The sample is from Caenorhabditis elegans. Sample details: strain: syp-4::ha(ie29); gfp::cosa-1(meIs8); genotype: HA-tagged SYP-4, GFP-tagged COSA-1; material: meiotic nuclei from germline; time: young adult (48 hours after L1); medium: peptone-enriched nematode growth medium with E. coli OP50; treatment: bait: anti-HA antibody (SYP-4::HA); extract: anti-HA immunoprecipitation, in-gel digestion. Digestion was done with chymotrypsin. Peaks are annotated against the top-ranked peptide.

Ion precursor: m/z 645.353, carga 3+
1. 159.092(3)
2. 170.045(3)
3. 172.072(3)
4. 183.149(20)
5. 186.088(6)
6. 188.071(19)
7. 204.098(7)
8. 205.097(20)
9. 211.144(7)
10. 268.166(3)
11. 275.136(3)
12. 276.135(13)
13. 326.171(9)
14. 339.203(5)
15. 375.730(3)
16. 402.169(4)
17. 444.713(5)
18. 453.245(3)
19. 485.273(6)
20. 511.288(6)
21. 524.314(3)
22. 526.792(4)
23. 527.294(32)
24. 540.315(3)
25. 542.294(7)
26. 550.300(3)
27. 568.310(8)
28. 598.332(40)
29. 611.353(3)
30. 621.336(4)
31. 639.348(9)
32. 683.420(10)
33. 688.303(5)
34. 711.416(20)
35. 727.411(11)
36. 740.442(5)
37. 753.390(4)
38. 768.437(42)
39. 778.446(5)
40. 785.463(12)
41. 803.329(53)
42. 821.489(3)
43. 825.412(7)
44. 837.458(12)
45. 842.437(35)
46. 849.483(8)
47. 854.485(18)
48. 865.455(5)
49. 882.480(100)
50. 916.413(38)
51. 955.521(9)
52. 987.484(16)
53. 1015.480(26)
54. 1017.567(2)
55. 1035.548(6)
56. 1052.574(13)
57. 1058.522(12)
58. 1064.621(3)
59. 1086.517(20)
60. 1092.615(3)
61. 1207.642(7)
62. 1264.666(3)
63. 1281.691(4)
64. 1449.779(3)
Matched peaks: y2 (204.10) | y3 (275.14) | y5 (485.27) | y6 (542.29) | y8 (727.41) | y9 (842.44) | y10 (955.52) | y11 (1052.57) | y11^2 (526.79) | b5 (527.29) | b6 (598.33) | b7 (711.42) | b8 (768.44) | b9 (882.48) | b11 (1092.62) | b12 (1207.64) | b13 (1264.67) | b15 (1449.78) | y2-18 (186.09) | y9-17 (825.41) | y11-17 (1035.55) | y16-17^2 (753.39) | b9-17 (865.46) | a7 (683.42) | a8 (740.44) | a9 (854.49) | a11 (1064.62) | p-18^3 (639.35) | int GN (172.07) | int PI-28 (183.15) | int PI (211.14) | int GPI (268.17) | int PID (326.17) | int GPIA (339.20) | int PIDGK (511.29) | int PIDGKG (568.31)
Assignment: GRVVDALGNPIDGKGPIANA, probability 99%
Calculated monoisotopic mass: 1933.0381 Da; Matched intensity: 61%; Bonds covered: 13 of 19; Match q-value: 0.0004; Species: Caenorhabditis elegans; Cleavage: one end was not made by the enzyme